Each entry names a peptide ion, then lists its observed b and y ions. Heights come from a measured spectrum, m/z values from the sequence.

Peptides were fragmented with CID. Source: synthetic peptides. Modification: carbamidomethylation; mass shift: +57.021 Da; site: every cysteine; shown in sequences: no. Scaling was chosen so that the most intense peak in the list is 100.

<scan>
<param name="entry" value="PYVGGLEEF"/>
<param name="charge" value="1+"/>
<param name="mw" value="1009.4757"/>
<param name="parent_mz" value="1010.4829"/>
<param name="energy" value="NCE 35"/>
<m_z>295.129 360.192 417.213 424.171 474.235 537.255 587.319 594.277 651.298 716.361 750.367 845.404 913.430</m_z>
<intensity>1 8 7 2 8 1 39 1 10 67 24 100 3</intensity>
<label>"y2+" "b3+" "b4+" "y3+" "b5+" "y4+" "b6+" "y5+" "y6+" "b7+" "y7+" "b8+" "y8+"</label>
</scan>

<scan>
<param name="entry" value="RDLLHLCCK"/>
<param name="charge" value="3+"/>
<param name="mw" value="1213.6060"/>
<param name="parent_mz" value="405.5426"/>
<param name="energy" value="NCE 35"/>
<m_z>136.571 147.113 154.075 193.113 234.091 249.655 272.135 290.633 307.143 318.185 359.162 374.727 385.219 415.704 454.742 467.174 472.246 498.303 529.760 534.758 580.258 635.362 717.317 748.446 830.401 908.477 943.485 1058.512 1068.508</m_z>
<intensity>1 2 1 1 1 1 16 6 8 54 54 9 24 1 11 41 14 100 2 10 76 20 10 5 1 1 1 1 1</intensity>
<label>"b2++" "y1+" "y2++" "b3++" "y3++" "b4++" "b2+" "y4++" "y2+" "b5++" "y5++" "b6++" "b3+" "y6++" "b7++" "y3+" "y7++" "b4+" "y8++" "b8++" "y4+" "b5+" "y5+" "b6+" "y6+" "b7+" "y7+" "y8+" "b8+"</label>
</scan>

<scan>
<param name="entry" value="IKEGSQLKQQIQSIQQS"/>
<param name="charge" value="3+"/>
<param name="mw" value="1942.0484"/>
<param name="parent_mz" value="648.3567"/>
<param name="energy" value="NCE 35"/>
<m_z>234.108 242.186 258.145 322.174 362.167 371.229 428.250 442.764 475.251 506.793 515.282 562.283 570.822 594.323 627.364 643.341 690.342 691.394 734.910 756.425 758.410 791.452 803.426 851.442 855.481 884.520 915.489 919.510 931.484 1012.579 1059.543 1140.637 1187.638 1253.721 1381.780 1468.812</m_z>
<intensity>3 1 1 1 2 1 1 1 1 1 1 3 22 1 9 1 2 21 9 2 1 61 1 1 100 1 1 17 1 1 1 1 1 1 1 1</intensity>
<label>"y2+" "b2+" "b5++" "b6++" "y3+" "b3+" "b4+" "b8++" "y4+" "b9++" "b5+" "y5+" "b10++" "y10++" "b11++" "b6+" "y6+" "b12++" "b13++" "b7+" "y13++" "b14++" "y7+" "y15++" "b15++" "b8+" "y16++" "b16++" "y8+" "b9+" "y9+" "b10+" "y10+" "b11+" "b12+" "b13+"</label>
</scan>

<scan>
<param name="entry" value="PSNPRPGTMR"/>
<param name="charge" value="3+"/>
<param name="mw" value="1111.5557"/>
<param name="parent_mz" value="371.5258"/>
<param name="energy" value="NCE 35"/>
<m_z>175.119 185.092 204.107 276.648 281.144 299.135 325.174 353.685 359.195 404.209 407.207 407.721 464.229 464.743 469.729 508.259 552.289 561.281 717.382 807.411</m_z>
<intensity>3 5 1 3 4 4 1 6 4 1 1 34 1 64 2 100 1 4 1 1</intensity>
<label>"y1+" "b2+" "y3++" "b5++" "y5++" "b3+" "b6++" "b7++" "y6++" "b8++" "y3+" "y7++" "y4+" "y8++" "b9++" "y9++" "b5+" "y5+" "y6+" "b8+"</label>
</scan>